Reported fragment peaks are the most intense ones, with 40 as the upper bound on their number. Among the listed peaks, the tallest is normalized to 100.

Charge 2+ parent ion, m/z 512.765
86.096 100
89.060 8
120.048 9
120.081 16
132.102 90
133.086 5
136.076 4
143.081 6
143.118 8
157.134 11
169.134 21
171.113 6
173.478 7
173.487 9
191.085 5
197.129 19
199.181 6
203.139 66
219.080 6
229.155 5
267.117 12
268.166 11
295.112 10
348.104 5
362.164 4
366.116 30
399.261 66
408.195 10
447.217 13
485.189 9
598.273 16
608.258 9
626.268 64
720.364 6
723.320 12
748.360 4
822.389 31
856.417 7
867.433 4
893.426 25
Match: SMM(ox)FIPVAL (confidence 0.95)
Mods: oxidation on M3; Elemental formula: C47H77N9O12S2; Share of listed intensity explained: 84%; From protein: NADH-ubiquinone oxidoreductase chain 5 (MT-ND5, P03915); Protein's organism: Homo sapiens; Neutral mass: 1023.515 Da; Order taken from the database: S1-M2, F4-I5
Ions assigned: 132.102 (y1); 203.139 (y2); 399.261 (y4); 219.080 (b2); 366.116 (b3); 626.268 (b5); 723.320 (b6); 822.389 (b7); 893.426 (b8); 348.104 (b3-18); 608.258 (b5-18); 191.085 (a2); 598.273 (a5); 143.118 (internal VA-28); 169.134 (internal PV-28); 171.113 (internal VA); 197.129 (internal PV); 267.117 (internal M(ox)F-28); 268.166 (internal PVA); 295.112 (internal M(ox)F); 408.195 (internal M(ox)FI); 86.096 (immonium L/I); 120.081 (immonium F)

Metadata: Derived from Homo sapiens. The sample: run type: fraction series; strain: SK-N-MC expressing HLA-A*02:01; material: cells; health: Ewing sarcoma; treatment: interferon gamma; dose: 100 IU/mL; time: 24 h; extract: HLA class I peptides (bb7.2 immunoprecipitation); fraction: 4. Which protease was used? None; the peptides were measured undigested. MS2 spectra: HCD, acquired on Orbitrap Fusion.